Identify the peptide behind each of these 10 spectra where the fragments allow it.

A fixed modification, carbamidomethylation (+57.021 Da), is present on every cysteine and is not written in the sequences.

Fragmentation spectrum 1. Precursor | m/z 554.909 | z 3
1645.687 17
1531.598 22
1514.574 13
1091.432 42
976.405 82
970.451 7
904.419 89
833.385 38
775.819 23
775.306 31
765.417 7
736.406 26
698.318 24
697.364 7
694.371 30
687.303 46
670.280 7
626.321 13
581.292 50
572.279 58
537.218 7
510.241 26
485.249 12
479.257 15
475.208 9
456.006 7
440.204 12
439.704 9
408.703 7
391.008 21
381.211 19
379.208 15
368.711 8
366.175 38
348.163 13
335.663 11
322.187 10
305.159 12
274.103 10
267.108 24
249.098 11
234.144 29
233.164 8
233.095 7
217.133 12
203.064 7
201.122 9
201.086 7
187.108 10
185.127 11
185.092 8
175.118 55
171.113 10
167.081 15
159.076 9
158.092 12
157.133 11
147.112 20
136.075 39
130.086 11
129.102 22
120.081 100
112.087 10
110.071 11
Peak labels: y1+ (175.118); y2+ (322.187); y3+ (485.249); y4+ (572.279); y5+ (687.303); y13++ (775.306); b2+ (171.113); b9+ (976.405); b10+ (1091.432); y1-NH3+ (158.092); y2-NH3+ (305.159); y5-NH3+ (670.280); y13-H2O+ (1531.598); imm. R-NH3 (112.087); imm. F (120.081); imm. Y (136.075)
ID: IGVLYGGYDDSYFR, carrying a calcium ion in place of two protons (+37.947 Da) at an undetermined site - probable

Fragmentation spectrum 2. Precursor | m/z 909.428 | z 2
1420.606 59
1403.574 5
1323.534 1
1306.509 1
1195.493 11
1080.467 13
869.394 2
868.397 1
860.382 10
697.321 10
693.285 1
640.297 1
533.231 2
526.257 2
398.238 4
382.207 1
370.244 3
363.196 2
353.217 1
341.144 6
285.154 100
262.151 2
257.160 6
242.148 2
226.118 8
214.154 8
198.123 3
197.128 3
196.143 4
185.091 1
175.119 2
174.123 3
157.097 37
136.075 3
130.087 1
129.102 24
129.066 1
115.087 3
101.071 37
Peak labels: y1+ (175.119); y2+ (262.151); y3+ (363.196); y4+ (526.257); y5+ (640.297); y6+ (697.321); y7+ (860.382); y9+ (1080.467); y10+ (1195.493); y11+ (1323.534); y12+ (1420.606); b2+ (157.097); b3+ (285.154); b4+ (398.238); y11-NH3+ (1306.509); y12-NH3+ (1403.574); a2+ (129.102); a3+ (257.160); a4+ (370.244); int(PQ-CO) (198.123); int(QI-CO) (214.154); int(PQ) (226.118); int(QI) (242.148); int(PQD) (341.144); imm. Q (101.071); imm. Y (136.075)
ID: GVQIPQDGYYGNYTSR - confident

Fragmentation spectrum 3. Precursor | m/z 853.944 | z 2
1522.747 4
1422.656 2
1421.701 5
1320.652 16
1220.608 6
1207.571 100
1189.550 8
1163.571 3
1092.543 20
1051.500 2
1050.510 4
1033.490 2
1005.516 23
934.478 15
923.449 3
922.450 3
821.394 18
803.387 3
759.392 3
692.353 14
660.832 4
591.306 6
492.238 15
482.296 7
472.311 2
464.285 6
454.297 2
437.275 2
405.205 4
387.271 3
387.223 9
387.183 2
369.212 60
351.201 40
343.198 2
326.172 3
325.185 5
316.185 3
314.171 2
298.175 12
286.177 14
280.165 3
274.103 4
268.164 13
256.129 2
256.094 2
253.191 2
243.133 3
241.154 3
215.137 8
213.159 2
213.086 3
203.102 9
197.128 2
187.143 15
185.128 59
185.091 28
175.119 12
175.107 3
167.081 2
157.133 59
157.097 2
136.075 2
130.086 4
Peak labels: y1+ (175.119); y3+ (387.271); y6+ (759.392); y7+ (922.450); y8+ (1050.510); y10+ (1220.608); b2+ (185.128); b3+ (314.171); y8-NH3+ (1033.490); a2+ (157.133); a3+ (286.177); int(TAGI) (343.198); imm. Y (136.075); y7+ 13C (923.449)
ID: ALETAGIQYQEDLVR picked at isotope +1 - confident

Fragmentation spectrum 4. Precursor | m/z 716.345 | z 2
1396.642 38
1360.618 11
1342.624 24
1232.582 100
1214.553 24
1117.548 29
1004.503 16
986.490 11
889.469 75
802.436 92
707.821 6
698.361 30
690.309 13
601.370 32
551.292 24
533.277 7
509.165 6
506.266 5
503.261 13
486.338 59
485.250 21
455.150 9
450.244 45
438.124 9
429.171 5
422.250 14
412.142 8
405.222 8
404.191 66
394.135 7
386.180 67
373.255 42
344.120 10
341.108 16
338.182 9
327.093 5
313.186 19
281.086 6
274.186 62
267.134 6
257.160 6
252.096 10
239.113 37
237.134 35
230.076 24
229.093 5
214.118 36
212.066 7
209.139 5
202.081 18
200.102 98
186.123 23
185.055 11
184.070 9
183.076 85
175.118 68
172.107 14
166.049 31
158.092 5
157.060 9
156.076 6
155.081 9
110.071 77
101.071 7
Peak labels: y1+ (175.118); y2+ (274.186); y3+ (373.255); y4+ (486.338); y5+ (601.370); y7+ (802.436); y8+ (889.469); y10+ (1117.548); y11+ (1232.582); b2+ (200.102); b4+ (429.171); y1-NH3+ (158.092); y2-NH3+ (257.160); y9-NH3+ (986.490); y12-H2O+ (1342.624); b2-NH3+ (183.076); b4-NH3+ (412.142); a2+ (172.107); int(NS-H2O) (184.070); int(NS) (202.081); int(NN) (229.093); int(N(+0.98)N) (230.076); int(N(+0.98)NN) (344.120); imm. Q (101.071)
ID: AQN(+0.98)NNSSNDLVVR - probable / AQNNN(+0.98)SSNDLVVR - unlikely
The doubt is over which residue is modified.

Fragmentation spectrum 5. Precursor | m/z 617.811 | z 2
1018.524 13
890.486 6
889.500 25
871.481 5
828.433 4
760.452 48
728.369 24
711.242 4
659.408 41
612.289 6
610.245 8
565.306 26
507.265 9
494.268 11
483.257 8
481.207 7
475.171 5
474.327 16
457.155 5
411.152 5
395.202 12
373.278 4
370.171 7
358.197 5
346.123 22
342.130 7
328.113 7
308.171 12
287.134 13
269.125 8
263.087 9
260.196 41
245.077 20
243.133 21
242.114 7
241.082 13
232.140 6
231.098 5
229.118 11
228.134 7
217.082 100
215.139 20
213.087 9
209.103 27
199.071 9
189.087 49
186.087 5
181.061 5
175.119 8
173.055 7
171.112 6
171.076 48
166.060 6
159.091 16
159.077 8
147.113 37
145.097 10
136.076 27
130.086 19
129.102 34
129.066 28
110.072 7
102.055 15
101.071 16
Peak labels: y1+ (147.113); y2+ (260.196); y3+ (373.278); y4+ (474.327); y6+ (659.408); y7+ (760.452); y8+ (889.500); y9+ (1018.524); b2+ (217.082); b3+ (346.123); b4+ (475.171); y1-H2O+ (129.102); y1-NH3+ (130.086); y8-H2O+ (871.481); b2-H2O+ (199.071); b3-H2O+ (328.113); b4-H2O+ (457.155); a2+ (189.087); int(TG) (159.077); int(GQ) (186.087); int(ET-H2O) (213.087); int(TI) (215.139); int(ET) (231.098); int(DE) (245.077); int(TGQ-H2O) (269.125); int(TGQ) (287.134); imm. Q (101.071); imm. E (102.055)
ID: TDEETGQTILK - confident

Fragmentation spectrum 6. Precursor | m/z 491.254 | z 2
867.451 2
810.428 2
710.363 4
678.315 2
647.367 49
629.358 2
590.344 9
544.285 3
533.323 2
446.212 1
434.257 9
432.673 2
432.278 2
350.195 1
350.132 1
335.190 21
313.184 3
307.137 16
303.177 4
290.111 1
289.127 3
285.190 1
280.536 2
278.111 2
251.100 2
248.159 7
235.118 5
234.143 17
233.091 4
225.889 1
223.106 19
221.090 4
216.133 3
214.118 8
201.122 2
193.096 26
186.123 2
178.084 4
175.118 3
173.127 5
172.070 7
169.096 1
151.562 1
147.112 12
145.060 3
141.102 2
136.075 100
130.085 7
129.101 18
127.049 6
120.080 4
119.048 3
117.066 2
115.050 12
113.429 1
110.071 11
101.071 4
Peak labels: y1+ (147.112); y2+ (234.143); y3+ (335.190); y4+ (434.257); y5+ (533.323); y6+ (590.344); y7+ (647.367); y8+ (810.428); y9+ (867.451); b2+ (115.050); b3+ (172.070); y1-H2O+ (129.101); y1-NH3+ (130.085); y2-H2O+ (216.133); y7-H2O+ (629.358); int(VT-CO) (173.127); int(GY-CO) (193.096); int(VT) (201.122); int(GGV) (214.118); int(GY) (221.090); int(GGY) (278.111); int(GGVV) (313.184); imm. Y (136.075)
ID: GGGYGGVVTSK - confident

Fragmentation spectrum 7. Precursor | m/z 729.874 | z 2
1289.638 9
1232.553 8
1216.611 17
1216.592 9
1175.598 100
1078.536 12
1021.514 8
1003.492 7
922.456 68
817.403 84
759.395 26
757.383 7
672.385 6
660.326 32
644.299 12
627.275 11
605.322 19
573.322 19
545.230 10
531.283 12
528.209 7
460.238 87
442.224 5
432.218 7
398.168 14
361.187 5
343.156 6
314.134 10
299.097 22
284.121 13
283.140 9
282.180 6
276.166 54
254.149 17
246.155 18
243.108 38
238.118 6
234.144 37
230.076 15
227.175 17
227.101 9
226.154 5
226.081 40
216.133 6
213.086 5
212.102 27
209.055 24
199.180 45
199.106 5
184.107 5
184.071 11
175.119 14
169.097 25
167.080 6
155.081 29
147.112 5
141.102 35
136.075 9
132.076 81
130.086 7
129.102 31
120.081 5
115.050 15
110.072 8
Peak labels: y1+ (175.119); y2+ (246.155); y4+ (432.218); y5+ (531.283); y6+ (660.326); y7+ (759.395); y8+ (922.456); y9+ (1021.514); y10+ (1078.536); y11+ (1175.598); y12+ (1289.638); b2+ (169.097); b3+ (283.140); a2+ (141.102); int(PGV) (254.149); imm. Y (136.075)
ID: APNPGVYVEVGEAR picked at isotope +1 - confident

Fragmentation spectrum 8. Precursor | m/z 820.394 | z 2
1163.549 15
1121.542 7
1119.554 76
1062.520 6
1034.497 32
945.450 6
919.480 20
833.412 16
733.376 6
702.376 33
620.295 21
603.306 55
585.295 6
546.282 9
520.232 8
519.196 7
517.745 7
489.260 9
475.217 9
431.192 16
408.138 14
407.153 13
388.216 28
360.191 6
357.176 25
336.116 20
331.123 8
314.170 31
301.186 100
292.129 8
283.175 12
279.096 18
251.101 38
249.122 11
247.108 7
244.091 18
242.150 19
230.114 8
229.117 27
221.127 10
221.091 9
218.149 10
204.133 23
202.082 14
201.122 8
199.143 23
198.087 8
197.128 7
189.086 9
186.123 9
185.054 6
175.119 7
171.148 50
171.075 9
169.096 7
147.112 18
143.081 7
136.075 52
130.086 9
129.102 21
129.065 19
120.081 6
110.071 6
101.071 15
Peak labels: y1+ (147.112); y2+ (204.133); y3+ (301.186); y4+ (388.216); y5+ (489.260); y6+ (546.282); y7+ (603.306); y8+ (702.376); y9+ (833.412); y11+ (1062.520); y12+ (1119.554); b2+ (129.065); b3+ (242.150); b4+ (357.176); b5+ (520.232); y1-H2O+ (129.102); y1-NH3+ (130.086); y2-H2O+ (186.123); y3-H2O+ (283.175); y7-H2O+ (585.295); a2+ (101.071); int(TS-H2O) (171.075); int(TS) (189.086); int(LD-CO) (201.122); int(YG) (221.091); int(LD) (229.117); int(TQ) (230.114); int(DY-CO) (251.101); int(DY) (279.096); int(DYG) (336.116); imm. Y (136.075)
ID: GALDYGTQMVGGTSPGK picked at isotope +1 - confident

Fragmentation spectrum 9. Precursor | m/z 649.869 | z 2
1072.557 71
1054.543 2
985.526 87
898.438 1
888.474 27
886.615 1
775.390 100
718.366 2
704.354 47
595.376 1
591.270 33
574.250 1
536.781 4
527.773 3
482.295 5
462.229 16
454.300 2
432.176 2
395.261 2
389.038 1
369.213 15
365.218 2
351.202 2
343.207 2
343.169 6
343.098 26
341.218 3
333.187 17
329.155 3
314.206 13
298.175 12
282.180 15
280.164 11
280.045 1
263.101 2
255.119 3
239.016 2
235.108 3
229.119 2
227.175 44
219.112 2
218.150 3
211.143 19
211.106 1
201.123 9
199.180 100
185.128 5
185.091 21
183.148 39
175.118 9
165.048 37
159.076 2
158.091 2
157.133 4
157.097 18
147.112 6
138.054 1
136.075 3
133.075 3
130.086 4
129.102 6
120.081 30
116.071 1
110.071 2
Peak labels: y1+ (175.118); y3+ (333.187); y4+ (462.229); y5+ (591.270); y6+ (704.354); y7+ (775.390); y8+ (888.474); y9+ (985.526); y10+ (1072.557); y10++ (536.781); b2+ (227.175); b3+ (314.206); b6+ (595.376); y1-NH3+ (158.091); y10-H2O+ (1054.543); y10-H2O++ (527.773); a2+ (199.180); int(SP-CO) (157.097); int(IA-CO) (157.133); int(GT) (159.076); int(PI-CO) (183.148); int(SP) (185.091); int(IA) (185.128); int(IS) (201.123); int(PI) (211.143); int(ISP-H2O) (280.164); int(PIA) (282.180); int(ISP) (298.175); int(SPIA) (369.213); int(PIAI) (395.261)
ID: LISPIAIEEGTR - confident

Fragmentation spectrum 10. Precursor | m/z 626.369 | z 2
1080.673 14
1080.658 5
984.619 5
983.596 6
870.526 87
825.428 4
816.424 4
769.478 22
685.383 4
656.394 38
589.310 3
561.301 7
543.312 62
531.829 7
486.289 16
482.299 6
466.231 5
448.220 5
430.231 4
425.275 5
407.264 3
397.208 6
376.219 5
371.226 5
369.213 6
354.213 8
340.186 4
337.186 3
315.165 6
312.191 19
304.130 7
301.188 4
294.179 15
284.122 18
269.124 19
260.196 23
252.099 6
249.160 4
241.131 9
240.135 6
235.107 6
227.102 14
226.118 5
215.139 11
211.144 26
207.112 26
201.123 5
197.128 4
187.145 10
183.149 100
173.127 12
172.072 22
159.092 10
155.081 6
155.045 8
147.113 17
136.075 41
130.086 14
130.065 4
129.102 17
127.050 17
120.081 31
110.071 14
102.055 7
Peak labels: no assignments
ID: none found

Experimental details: Proteins were cut into peptides with trypsin. Note that the instrument was Q Exactive. Fragment m/z values are singly charged equivalents where a charge could be assigned, and as recorded otherwise.